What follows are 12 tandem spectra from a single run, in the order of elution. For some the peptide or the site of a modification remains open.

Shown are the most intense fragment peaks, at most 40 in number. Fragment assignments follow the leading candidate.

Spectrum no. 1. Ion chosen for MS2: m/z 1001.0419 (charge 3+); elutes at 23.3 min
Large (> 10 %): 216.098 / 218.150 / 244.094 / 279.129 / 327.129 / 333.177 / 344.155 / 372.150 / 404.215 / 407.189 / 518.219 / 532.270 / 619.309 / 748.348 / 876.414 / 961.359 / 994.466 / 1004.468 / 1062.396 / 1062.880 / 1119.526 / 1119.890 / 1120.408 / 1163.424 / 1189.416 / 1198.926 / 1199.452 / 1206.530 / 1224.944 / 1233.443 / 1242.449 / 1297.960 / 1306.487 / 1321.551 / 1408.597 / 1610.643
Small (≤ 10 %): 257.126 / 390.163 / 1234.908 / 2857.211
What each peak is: {"218.150": "y2 +AK", "333.177": "y3 +D", "404.215": "y4 +A", "532.270": "y5 +Q", "619.309": "y6 +S", "748.348": "y7 +E", "876.414": "y8 +Q", "1004.468": "y9 +Q", "1206.530": "y11 +SD", "1321.551": "y12 +D", "1408.597": "y13 +S", "1610.643": "y15 +SD", "961.359": "y18^2+ +SSD(na)", "1062.396": "y20^2+ +SD", "1119.890": "y21^2+ +D", "1163.424": "y22^2+ +S", "1198.926": "y23^2+ +A", "1242.449": "y24^2+ +S", "1306.487": "y25^2+ +Q", "390.163": "b4", "518.219": "b5 +Q", "1233.443": "y24-18^2+", "1297.960": "y25-17^2+", "244.094": "b3-18", "372.150": "b4-18", "216.098": "internal-SQ", "257.126": "internal-QQ", "344.155": "internal-SQQ"}
Candidate: SSSQQSASDSDSSDSDSDSDQQESQADAK + a sodium ion in place of a proton (+21.982 Da) (site open) (very likely, 90%)
Protein's organism: Ramazzottius varieornatus
Observed mass: 3000.104 Da

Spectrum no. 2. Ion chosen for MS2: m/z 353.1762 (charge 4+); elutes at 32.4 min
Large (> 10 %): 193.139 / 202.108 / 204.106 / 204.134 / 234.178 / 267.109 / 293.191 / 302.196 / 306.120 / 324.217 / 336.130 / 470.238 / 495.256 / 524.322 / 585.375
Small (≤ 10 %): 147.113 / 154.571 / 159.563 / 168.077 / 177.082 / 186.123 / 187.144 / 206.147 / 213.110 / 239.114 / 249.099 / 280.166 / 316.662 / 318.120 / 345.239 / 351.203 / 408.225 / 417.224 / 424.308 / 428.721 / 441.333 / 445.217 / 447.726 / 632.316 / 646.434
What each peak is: {"147.113": "y1 +K", "204.134": "y2 +G", "351.203": "y3 +F", "408.225": "y4 +G", "495.256": "y5 +S", "632.316": "y6 +H", "316.662": "y6^2+", "267.109": "b2 +HE", "336.130": "b3 +S(-h2o)", "186.123": "y2-18", "249.099": "b2-18", "318.120": "b3-18", "159.563": "b3-18^2+", "239.114": "a2"}
Candidate: HES(-h2o)VETIHSGFGK (toss-up, 55%); alternatively HE(-h2o)SVETIHSGFGK (long shot, 15%); alternatively HESVET(-h2o)IHSGFGK (long shot, 10%)
Protein's organism: Ramazzottius varieornatus
Observed mass: 1408.676 Da

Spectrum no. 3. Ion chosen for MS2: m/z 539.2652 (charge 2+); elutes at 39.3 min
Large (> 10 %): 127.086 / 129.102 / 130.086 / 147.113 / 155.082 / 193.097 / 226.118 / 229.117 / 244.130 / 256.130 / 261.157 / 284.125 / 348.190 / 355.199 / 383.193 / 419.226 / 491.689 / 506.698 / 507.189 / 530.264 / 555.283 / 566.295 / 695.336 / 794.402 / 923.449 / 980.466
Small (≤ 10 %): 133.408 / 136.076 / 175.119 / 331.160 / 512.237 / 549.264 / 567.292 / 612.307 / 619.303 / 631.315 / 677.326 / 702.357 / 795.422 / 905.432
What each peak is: {"147.113": "y1 +K", "261.157": "y2 +N", "348.190": "y3 +S", "419.226": "y4 +A", "566.295": "y5 +F", "695.336": "y6 +E", "794.402": "y7 +V", "923.449": "y8 +E", "980.466": "y9 +G", "155.082": "b2 +PG", "284.125": "b3 +E", "383.193": "b4 +V", "512.237": "b5 +E", "129.102": "y1-18", "130.086": "y1-17", "244.130": "y2-17", "331.160": "y3-17", "549.264": "y5-17", "677.326": "y6-18", "905.432": "y8-18", "127.086": "a2", "256.130": "a3", "355.199": "a4", "530.264": "prec-18^2+", "229.117": "internal-EV"}
Candidate: PGEVEFASNK (near certain, 99%)
Backbone bonds with an ion: 9 of 9
Protein's organism: Ramazzottius varieornatus
Observed mass: 1076.516 Da

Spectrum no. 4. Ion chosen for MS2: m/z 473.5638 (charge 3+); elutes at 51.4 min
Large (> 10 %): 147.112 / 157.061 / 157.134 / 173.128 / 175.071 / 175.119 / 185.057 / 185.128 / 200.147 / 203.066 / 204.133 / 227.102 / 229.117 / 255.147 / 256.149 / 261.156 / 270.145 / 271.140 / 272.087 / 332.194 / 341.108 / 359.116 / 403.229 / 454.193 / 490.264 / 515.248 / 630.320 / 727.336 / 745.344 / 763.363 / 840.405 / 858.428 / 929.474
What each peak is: {"147.112": "y1 +K", "204.133": "y2 +G", "261.156": "y3 +G", "332.194": "y4 +A", "403.229": "y5 +A", "490.264": "y6 +S", "630.320": "y8 +S(-h2o)A", "745.344": "y9 +D", "858.428": "y10 +L", "929.474": "y11 +A", "203.066": "b2 +SD", "727.336": "y9-18", "840.405": "y10-18", "185.057": "b2-18", "272.087": "b3-18", "359.116": "b4-18", "175.071": "a2", "157.134": "internal-LA-28", "185.128": "internal-LA", "229.117": "internal-LD"}
Candidate: SDSSLALDS(-h2o)ASAAGGK (likely, 80%)
Observed mass: 1417.670 Da

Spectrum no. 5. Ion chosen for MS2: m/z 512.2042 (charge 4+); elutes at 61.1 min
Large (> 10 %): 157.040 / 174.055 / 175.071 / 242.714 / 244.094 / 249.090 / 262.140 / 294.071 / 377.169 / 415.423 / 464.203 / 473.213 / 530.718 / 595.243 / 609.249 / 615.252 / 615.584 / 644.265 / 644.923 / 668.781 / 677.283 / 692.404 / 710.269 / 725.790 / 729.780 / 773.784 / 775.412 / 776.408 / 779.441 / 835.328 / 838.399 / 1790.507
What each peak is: {"262.140": "y2 +DK", "377.169": "y3 +D", "595.243": "y4 +W(diox)", "710.269": "y5 +D", "615.252": "y14^3+", "644.265": "y15^3+ +S", "473.213": "b8^2+", "530.718": "b9^2+ +D", "668.781": "b11^2+ +FE", "835.328": "b13^2+ +DW(diox)", "464.203": "b8-18^2+", "175.071": "a2", "615.584": "y14^3+ isotope"}
Candidate: DSDRDAERDFEDW(diox)DDK (very likely, 90%)
Backbone bonds with an ion: 8 of 15
Protein's organism: Ramazzottius varieornatus
Observed mass: 2044.788 Da

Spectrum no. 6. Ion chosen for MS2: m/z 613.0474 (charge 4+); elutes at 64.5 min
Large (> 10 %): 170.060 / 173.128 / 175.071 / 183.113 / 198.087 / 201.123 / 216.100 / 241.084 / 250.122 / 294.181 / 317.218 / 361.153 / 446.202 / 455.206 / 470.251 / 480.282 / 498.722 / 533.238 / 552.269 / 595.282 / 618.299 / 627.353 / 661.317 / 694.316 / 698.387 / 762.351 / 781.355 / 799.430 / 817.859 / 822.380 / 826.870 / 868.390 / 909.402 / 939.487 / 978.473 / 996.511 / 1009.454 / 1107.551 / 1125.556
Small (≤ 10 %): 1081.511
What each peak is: {"317.218": "y3 +GIK", "480.282": "y4 +Y", "627.353": "y5 +F", "698.387": "y6 +A", "799.430": "y7 +T", "939.487": "y9 +GT(-h2o)", "470.251": "y9^2+", "996.511": "y10 +G", "1125.556": "y11 +E", "1081.511": "y21^2+", "201.123": "b2 +LS", "1107.551": "y11-18", "183.113": "b2-18", "173.128": "a2", "175.071": "internal-SS", "198.087": "internal-GGT(-h2o)"}
Candidate: LSSGAELHGEQSQEGGT(-h2o)TAFYGIK (long shot, 35%)
Observed mass: 2448.160 Da

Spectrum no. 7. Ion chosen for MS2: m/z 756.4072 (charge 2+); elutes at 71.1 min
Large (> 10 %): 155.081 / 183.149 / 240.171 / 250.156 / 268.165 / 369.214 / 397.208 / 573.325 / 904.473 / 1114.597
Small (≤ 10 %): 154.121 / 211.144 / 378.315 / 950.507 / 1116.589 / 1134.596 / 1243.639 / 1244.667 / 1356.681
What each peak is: {"573.325": "y5", "1114.597": "y10", "1243.639": "y11 +E", "155.081": "b2 +GP", "268.165": "b3 +L", "397.208": "b4 +E", "250.156": "b3-18", "240.171": "a3", "369.214": "a4", "183.149": "internal-PL-28", "211.144": "internal-PL"}
Candidate: GPLEPIETTPESIK selected as M+1 (very likely, 90%)
Backbone bonds with an ion: 4 of 13
Observed mass: 1510.800 Da (M+1 peak)

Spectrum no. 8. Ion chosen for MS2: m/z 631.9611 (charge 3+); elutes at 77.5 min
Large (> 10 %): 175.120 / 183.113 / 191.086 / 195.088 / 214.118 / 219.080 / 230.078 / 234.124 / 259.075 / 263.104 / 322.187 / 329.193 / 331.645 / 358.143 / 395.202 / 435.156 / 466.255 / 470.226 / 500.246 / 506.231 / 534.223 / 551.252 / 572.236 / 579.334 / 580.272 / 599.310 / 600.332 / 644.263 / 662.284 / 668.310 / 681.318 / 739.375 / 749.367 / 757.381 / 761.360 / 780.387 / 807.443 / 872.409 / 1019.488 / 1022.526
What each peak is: {"500.246": "y5", "599.310": "y6 +V", "757.381": "y8 +SA", "872.409": "y9 +D", "1019.488": "y10 +F", "219.080": "b2 +M(ox)A", "435.156": "b4 +TD", "534.223": "b5 +V", "662.284": "b6 +Q", "761.360": "b7 +V", "739.375": "y8-18", "470.226": "b5-64", "644.263": "b6-18", "191.086": "a2", "506.231": "a5", "195.088": "internal-GH", "214.118": "internal-VN", "263.104": "internal-FD", "395.202": "internal-VGHT"}
Candidate: M(ox)ATDVQVNFDSAVGHTVS (near certain, 99%)
Backbone bonds with an ion: 10 of 17
Protein's organism: Ramazzottius varieornatus
Observed mass: 1892.861 Da

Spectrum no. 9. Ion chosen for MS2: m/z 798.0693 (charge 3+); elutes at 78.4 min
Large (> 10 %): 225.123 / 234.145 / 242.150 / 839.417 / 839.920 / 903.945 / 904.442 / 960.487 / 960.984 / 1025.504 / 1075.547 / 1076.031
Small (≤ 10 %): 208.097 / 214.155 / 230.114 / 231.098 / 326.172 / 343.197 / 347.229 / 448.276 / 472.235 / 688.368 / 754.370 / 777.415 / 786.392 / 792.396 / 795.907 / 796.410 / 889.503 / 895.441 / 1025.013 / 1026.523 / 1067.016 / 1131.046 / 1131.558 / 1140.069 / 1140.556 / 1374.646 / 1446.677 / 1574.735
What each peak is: {"234.145": "y2 +SK", "347.229": "y3 +L", "448.276": "y4 +T", "889.503": "y8", "795.907": "y14^2+", "839.417": "y15^2+ +S", "903.945": "y16^2+ +E", "960.487": "y17^2+ +L", "1025.013": "y18^2+ +E", "1075.547": "y19^2+ +T", "242.150": "b2 +LQ", "343.197": "b3 +T", "472.235": "b4 +E", "895.441": "y16-17^2+", "1067.016": "y19-17^2+", "1131.046": "y20-17^2+", "225.123": "b2-17", "326.172": "b3-17", "214.155": "a2", "230.114": "internal-QT", "231.098": "internal-TE", "796.410": "y14^2+ isotope", "839.920": "y15^2+ isotope", "904.442": "y16^2+ isotope", "960.984": "y17^2+ isotope"}
Candidate: LQTELESSEERAEIAEQTLSK selected as M+1 (near certain, 99%)
Backbone bonds with an ion: 10 of 20
Protein's organism: Ramazzottius varieornatus
Observed mass: 2391.186 Da (M+1 peak)

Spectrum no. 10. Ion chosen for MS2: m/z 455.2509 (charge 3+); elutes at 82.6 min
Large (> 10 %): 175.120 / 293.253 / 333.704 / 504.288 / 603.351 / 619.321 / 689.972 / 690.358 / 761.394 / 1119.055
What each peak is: {"175.120": "y1 +R", "619.321": "y5", "690.358": "y6 +A", "761.394": "y7 +A", "504.288": "b4", "603.351": "b5 +V"}
Candidate: KFDIVAADFT(-h2o)VR (long shot, 35%)
Observed mass: 1362.731 Da

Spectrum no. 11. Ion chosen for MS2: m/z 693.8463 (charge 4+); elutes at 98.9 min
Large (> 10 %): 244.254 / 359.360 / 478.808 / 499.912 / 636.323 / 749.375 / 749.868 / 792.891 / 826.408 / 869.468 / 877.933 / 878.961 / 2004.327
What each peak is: {"826.408": "y6", "636.323": "y10^2+", "749.375": "y12^2+ +PE", "499.912": "y12^3+", "792.891": "y13^2+ +S", "877.933": "y15^2+ +GL"}
Candidate: LTPDQADYLGLSPEGPYKPDIYRY selected as M+1 (toss-up, 60%)
Observed mass: 2771.356 Da (M+1 peak)

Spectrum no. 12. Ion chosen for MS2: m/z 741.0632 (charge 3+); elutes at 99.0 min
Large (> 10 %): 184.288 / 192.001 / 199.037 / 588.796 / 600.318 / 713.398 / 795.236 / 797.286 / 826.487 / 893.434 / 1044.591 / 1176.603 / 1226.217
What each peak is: {"893.434": "y8", "1176.603": "y11 +PSV", "588.796": "y11^2+", "600.318": "b5", "713.398": "b6 +L", "826.487": "b7 +I", "1044.591": "b9 +FA"}
Candidate: LYSHVLIFAPSVEEFGGQVK selected as M+1 (very likely, 90%)
Backbone bonds with an ion: 5 of 19
Observed mass: 2220.168 Da (M+1 peak)

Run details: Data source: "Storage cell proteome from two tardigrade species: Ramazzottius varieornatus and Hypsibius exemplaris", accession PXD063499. Species listed for the study: Ramazzottius varieornatus and Hypsibius exemplaris. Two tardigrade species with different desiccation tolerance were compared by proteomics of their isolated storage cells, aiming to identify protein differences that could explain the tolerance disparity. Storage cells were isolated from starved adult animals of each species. Conditions of this sample: material: storage cells; treatment: starved 48 h. Digestion was done with trypsin. For these measurements the instrument was Orbitrap Exploris 480 and fragmentation was done by HCD.